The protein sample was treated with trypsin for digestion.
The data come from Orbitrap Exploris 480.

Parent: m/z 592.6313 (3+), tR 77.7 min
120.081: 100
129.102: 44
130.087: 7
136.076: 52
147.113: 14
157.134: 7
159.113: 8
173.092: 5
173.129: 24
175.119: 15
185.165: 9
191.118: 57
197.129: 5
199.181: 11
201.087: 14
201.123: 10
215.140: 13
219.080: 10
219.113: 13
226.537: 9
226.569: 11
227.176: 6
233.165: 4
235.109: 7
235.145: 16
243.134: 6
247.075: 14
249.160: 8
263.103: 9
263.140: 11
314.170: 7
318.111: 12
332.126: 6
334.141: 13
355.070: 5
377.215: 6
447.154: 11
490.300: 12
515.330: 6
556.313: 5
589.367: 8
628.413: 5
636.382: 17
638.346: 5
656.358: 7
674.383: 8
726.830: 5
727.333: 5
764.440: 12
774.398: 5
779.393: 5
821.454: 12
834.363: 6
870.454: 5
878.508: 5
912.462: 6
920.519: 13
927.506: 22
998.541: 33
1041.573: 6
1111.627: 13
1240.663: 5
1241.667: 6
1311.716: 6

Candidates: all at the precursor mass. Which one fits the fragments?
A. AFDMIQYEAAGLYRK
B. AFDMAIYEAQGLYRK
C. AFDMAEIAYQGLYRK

Option C. Matching b and y ions: 7 for A, 9 for B and 13 for C.

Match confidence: 0.99
Fragment annotation:
- 120.081: F immonium
- 191.118: a2+
- 136.076: Y immonium
- 129.102: y1-H2O+
- 998.541: y8+
- 927.506: y7+
- 636.382: y5+
- 247.075: internal-DM
- 147.113: y1+
- 201.087: internal-AE
- 334.141: b3+
- 1111.627: y9+
- 219.113: b2+
- 215.140: internal-EI-CO
- 764.440: y6+
- 318.111: internal-DMA
- 447.154: internal-DMAE
- 219.080: internal-DM-CO
- 263.103: internal-FD
- 314.170: internal-AEI
- 130.087: y1-NH3+
- 656.358: y11++
- 235.109: internal-AY
- 332.126: internal-MAE
- 243.134: internal-EI
- 1311.716: y11+
- 1241.667: y10+ isotope
- 173.092: internal-AE-CO
- 779.393: y13++
- 1240.663: y10+
- 556.313: y9++